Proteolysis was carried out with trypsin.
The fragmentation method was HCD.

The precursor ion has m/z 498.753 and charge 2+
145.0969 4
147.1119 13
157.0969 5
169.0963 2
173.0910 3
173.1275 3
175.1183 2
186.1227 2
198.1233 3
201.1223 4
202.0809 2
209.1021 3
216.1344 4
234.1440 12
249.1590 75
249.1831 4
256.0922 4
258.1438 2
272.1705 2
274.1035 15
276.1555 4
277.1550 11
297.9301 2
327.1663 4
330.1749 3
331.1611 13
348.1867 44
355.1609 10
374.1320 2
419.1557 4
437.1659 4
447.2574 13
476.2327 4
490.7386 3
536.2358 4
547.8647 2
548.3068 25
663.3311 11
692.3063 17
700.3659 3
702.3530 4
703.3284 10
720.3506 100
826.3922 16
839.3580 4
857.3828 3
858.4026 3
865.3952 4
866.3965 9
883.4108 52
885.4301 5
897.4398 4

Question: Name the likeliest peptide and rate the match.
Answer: IYGDTVNSK 0.99

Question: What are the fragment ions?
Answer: y1+ (147.1119); y2+ (234.1440); y3+ (348.1867); y4+ (447.2574); y5+ (548.3068); y6+ (663.3311); y7+ (720.3506); y8+ (883.4108); b2+ (277.1550); y2-H2O+ (216.1344); y3-H2O+ (330.1749); y3-NH3+ (331.1611); y7-H2O+ (702.3530); y7-NH3+ (703.3284); y8-H2O+ (865.3952); y8-NH3+ (866.3965); a2+ (249.1590); TV-CO internal (173.1275); TV internal (201.1223); NS internal (202.0809); GDT-H2O internal (256.0922); GDT internal (274.1035); YGDT internal (437.1659)

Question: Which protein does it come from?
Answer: Organic solvent tolerance protein (B9G79_08590, A0A1Z3N859, Bdellovibrio bacteriovorus), residues 520 to 528.

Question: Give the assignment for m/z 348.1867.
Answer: m/z 348.1867 is identified as y3+, representing the last 3 residues (NSK), charge 1+.